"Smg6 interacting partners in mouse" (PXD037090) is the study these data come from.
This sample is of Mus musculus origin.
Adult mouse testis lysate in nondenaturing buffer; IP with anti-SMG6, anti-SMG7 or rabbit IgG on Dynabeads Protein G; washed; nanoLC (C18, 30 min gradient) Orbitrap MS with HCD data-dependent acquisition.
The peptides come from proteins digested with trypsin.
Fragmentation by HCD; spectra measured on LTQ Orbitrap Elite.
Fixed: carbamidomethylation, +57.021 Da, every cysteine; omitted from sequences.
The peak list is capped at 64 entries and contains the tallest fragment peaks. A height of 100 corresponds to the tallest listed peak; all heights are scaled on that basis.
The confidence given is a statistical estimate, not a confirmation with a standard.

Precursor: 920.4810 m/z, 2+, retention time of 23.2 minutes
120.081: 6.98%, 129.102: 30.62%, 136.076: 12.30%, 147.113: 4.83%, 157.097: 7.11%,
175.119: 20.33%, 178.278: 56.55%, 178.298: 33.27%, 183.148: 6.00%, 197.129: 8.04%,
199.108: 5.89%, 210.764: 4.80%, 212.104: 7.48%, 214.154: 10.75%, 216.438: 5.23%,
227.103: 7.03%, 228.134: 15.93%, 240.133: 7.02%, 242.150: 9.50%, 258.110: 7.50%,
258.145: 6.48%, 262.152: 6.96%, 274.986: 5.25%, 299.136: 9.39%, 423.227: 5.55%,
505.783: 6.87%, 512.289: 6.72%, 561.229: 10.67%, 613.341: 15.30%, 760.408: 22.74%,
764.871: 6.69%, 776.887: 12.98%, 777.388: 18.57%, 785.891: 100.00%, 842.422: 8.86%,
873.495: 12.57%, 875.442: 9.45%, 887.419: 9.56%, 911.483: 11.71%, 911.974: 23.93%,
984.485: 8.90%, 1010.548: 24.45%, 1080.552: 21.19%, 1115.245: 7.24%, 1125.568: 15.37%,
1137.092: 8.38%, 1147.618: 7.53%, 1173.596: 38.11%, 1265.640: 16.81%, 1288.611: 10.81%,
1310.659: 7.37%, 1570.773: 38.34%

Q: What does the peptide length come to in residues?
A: Its length is 16 residues.

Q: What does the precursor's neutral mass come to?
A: In daltons, 1838.947, from (m/z − 1.00728) × 2.

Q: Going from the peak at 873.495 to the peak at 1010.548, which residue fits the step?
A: Gap: 137.053 | Match: histidine (H) | Residue mass: 137.059

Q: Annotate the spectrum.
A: y1 +R 175.119; y2 +S 262.152; y4 +HI 512.289; y5 +T 613.341; y6 +F 760.408; y7 +I 873.495; y8 +H 1010.548; y8++ 505.783; y9 +D 1125.568; y13 1570.773; y13++ 785.891; y14++ +I 842.422; b2 +GV 157.097; b10 1080.552; y13-H2O++ 776.887; y13-NH3++ 777.388; b12-H2O 1310.659; a2 129.102; p-H2O++ 911.483; p-NH3++ 911.974; int(PN) 212.104; int(PNS) 299.136; int(PNSFD) 561.229; immonium F 120.081

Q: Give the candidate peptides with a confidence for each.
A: GVIPNSFDHIFTHISR
Match probability: 99%
Other candidates: none